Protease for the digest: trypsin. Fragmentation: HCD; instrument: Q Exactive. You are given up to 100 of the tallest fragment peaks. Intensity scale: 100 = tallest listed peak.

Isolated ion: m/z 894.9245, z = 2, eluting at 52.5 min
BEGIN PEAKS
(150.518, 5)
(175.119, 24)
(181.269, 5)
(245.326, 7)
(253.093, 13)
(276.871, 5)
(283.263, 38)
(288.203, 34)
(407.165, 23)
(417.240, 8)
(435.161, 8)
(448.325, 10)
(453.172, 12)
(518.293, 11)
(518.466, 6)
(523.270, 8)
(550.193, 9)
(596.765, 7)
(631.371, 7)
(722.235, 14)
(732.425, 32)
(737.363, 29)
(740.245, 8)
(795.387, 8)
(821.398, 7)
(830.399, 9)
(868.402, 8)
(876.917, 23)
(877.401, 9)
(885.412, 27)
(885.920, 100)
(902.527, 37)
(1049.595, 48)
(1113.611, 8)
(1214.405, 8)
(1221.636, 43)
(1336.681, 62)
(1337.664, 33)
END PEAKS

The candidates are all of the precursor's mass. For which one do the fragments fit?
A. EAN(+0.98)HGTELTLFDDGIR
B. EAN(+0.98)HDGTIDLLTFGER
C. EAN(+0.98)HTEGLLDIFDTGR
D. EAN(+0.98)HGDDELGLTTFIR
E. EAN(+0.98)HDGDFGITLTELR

The answer is E.

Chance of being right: 0.95
Ions assigned: 175.119 is y1 | 253.093 is int(N(+0.98)H) | 288.203 is y2 | 417.240 is y3 | 435.161 is b4-18 | 453.172 is b4 | 518.293 is y4 | 550.193 is b5-18 | 631.371 is y5 | 722.235 is b7-18 | 732.425 is y6 | 737.363 is y13^2 | 740.245 is b7 | 821.398 is y15-18^2 | 830.399 is y15^2 | 885.920 is precursor-18^2 | 902.527 is y8 | 1049.595 is y9 | 1221.636 is y11 | 1336.681 is y12